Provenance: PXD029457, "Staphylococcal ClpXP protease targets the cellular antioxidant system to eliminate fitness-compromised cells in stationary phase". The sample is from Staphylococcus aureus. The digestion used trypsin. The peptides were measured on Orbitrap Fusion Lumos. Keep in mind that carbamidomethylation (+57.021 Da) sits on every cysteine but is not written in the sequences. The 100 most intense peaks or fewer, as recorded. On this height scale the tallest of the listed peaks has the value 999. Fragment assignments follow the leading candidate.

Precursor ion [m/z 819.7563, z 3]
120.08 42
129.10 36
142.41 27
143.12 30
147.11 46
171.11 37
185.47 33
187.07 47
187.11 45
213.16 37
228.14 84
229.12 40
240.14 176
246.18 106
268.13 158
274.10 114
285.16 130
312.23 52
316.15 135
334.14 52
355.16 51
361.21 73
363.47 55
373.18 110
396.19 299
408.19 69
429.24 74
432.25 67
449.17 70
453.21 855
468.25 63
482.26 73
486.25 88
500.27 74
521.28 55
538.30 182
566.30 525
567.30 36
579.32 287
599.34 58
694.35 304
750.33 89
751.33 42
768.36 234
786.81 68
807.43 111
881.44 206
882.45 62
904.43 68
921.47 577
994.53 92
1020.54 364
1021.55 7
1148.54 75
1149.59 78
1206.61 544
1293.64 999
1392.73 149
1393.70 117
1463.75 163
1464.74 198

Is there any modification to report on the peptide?
Yes, the peptide bears cyclisation to pyroglutamate on the N-terminus.

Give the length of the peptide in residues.
24 amino acid residues.

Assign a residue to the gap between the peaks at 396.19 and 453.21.
That is a gap of 57.02, so it matches glycine (G) (residue mass 57.02).

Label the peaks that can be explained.
147.11 = y1 +K, 246.18 = y2 +V, 361.21 = y3 +D, 432.25 = y4 +A, 579.32 = y5 +F, 694.35 = y6 +D, 807.43 = y7 +L, 921.47 = y8 +N, 1020.54 = y9 +V, 1149.59 = y10 +E, 1206.61 = y11 +G, 1293.64 = y12 +S, 1463.75 = y14 +AV, 268.13 = b3 +[Gln->pyro-Glu]-QGV, 396.19 = b4 +Q, 453.21 = b5 +G, 566.30 = b6 +I, 768.36 = b8 +SD, 881.44 = b9 +L, 994.53 = b10 +I, 129.10 = y1-H2O, 240.14 = a3, 538.30 = a6, 143.12 = internal-GI-CO, 171.11 = internal-GI, 187.07 = internal-GE, 187.11 = internal-VS, 228.14 = internal-VQ, 229.12 = internal-DL, 274.10 = internal-SGE, 285.16 = internal-GVQ, 316.15 = internal-ISD, 334.14 = internal-DFA, 373.18 = internal-GISD, 429.24 = internal-ISDL, 449.17 = internal-DFAD, 120.08 = immonium F, 567.30 = b6 13C, 882.45 = b9 13C, 1021.55 = y9 13C, 1464.74 = y14 13C

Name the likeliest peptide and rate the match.
[Gln->pyro-Glu]-QGVQGISDLIAVSGEVNLDFADVK
Match probability: 99%
Lower-ranked matches: none close